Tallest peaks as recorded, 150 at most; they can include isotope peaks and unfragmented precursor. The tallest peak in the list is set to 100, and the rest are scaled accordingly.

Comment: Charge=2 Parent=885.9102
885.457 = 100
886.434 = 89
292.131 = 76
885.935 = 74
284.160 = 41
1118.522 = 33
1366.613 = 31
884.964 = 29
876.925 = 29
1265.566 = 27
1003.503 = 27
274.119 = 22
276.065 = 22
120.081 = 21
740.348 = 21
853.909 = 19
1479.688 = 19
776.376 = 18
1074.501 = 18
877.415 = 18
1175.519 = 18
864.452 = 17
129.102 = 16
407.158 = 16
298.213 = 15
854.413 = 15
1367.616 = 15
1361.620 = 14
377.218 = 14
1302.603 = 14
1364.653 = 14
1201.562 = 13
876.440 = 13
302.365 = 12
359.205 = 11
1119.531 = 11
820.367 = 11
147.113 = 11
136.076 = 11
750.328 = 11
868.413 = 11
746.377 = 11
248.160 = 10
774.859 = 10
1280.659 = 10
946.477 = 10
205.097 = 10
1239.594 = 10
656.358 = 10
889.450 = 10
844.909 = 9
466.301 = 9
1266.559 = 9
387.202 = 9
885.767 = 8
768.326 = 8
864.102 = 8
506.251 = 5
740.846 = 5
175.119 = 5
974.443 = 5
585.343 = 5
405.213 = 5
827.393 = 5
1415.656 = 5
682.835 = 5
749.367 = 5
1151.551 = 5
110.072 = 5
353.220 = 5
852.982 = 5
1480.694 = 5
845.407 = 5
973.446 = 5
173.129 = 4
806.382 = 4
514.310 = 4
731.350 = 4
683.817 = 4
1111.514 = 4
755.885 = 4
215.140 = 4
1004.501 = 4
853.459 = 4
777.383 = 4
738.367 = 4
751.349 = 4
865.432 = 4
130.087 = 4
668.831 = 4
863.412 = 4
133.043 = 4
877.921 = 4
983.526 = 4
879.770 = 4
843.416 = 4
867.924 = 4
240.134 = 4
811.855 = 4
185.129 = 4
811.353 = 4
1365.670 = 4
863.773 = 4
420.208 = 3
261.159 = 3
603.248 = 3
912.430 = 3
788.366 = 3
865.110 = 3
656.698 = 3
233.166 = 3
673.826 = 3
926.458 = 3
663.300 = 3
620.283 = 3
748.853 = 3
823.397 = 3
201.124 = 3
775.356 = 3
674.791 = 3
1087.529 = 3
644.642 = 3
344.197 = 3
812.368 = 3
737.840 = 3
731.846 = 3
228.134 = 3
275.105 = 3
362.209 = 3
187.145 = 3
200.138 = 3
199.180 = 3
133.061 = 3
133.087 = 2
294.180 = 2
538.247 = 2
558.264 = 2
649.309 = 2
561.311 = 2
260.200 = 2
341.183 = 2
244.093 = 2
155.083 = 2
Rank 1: FGSLTM[+15.9949]DGGLRNVDC[+57.0215]L
How sure: very high, 99%
Alternative assignments: n/a
Chemical formula: C73H119N21O26S2 | Calculated monoisotopic mass: 1769.8077 Da | Precursor error: -1.0 ppm | Cleavages seen: 14 of 15 | Protein: Serine/threonine-protein kinase TBK1 (TBK1, Q9UHD2) | Residues: 714-729 | Protein's organism: Homo sapiens | Stretches of unproven order: N12-V13
Peak assignments: y3 at 407.158, y5 at 620.283, y6 at 776.376, y7 at 889.450, y8 at 946.477, y9 at 1003.503, y10 at 1118.522, y11 at 1265.566, y12 at 1366.613, y12++ at 683.817, y15++ at 812.368, b2 at 205.097, b3 at 292.131, b4 at 405.213, b7 at 768.326, b11 at 1151.551, b13 at 1364.653, b13++ at 682.835, b14 at 1479.688, b14++ at 740.348, b15++ at 820.367, y5-NH3 at 603.248, y11-CH4SO at 1201.562, y12-H2O++ at 674.791, y14-H2O++ at 774.859, b3-H2O at 274.119, b4-H2O at 387.202, b7-H2O at 750.328, b13-H2O++ at 673.826, b14-H2O++ at 731.350, b15-H2O++ at 811.353, a4 at 377.218, parent-CH4SO++ at 853.909, parent-NH3++ at 877.415, int(SL-CO) at 173.129, int(LT-CO) at 187.145, int(SL) at 201.124, int(LT) at 215.140, int(GGL) at 228.134, int(DC[+57.0215]) at 276.065, immonium F at 120.081, immonium C(cam) at 133.043, b14-H2O++ isotope at 731.846, b14++ isotope at 740.846, y14-H2O++ isotope at 775.356, y6 isotope at 777.383, b15-H2O++ isotope at 811.855, parent-CH4SO++ isotope at 854.413, parent-NH3++ isotope at 877.921, y9 isotope at 1004.501, y10 isotope at 1119.531, y11 isotope at 1266.559, y12 isotope at 1367.616, b14 isotope at 1480.694

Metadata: Source species: Homo sapiens. Experimental condition: material: cultured breast cancer cells. Fragmentation mode: HCD.